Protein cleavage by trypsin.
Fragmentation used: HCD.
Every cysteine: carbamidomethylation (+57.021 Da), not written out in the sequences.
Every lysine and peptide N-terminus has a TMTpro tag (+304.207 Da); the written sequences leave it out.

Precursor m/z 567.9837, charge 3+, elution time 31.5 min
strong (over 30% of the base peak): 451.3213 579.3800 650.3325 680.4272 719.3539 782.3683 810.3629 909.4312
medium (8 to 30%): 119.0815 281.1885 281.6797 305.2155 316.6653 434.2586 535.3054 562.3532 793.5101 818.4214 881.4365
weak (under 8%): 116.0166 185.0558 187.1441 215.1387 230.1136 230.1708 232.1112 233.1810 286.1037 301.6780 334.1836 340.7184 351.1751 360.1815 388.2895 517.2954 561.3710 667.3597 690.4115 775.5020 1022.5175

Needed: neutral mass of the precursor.
1700.929 Da, where the mass equals 3 times (m/z − 1.00728).

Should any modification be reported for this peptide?
No.

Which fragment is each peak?
m/z 451.3213: y1+ +K
m/z 579.3800: y2+ +Q
m/z 680.4272: y3+ +T
m/z 340.7184: y3++
m/z 793.5101: y4+ +L
m/z 434.2586: b1+ +E
m/z 535.3054: b2+ +T
m/z 650.3325: b3+ +D
m/z 810.3629: b4+ +C
m/z 909.4312: b5+ +V
m/z 1022.5175: b6+ +L
m/z 561.3710: y2-H2O+
m/z 562.3532: y2-NH3+
m/z 281.6797: y2-NH3++
m/z 775.5020: y4-H2O+
m/z 517.2954: b2-H2O+
m/z 782.3683: a4+
m/z 881.4365: a5+
m/z 187.1441: int. LT-CO
m/z 215.1387: int. LT
m/z 230.1136: int. TQ
m/z 305.2155: tag ion

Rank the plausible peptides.
1) ETDCVLTQK [0.99]

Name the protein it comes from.
Poly(A) polymerase alpha (PAPOLA, P51003), residues 33 to 41.

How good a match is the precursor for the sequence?
With a calculated m/z of 567.9827, the error comes to +1.7 ppm.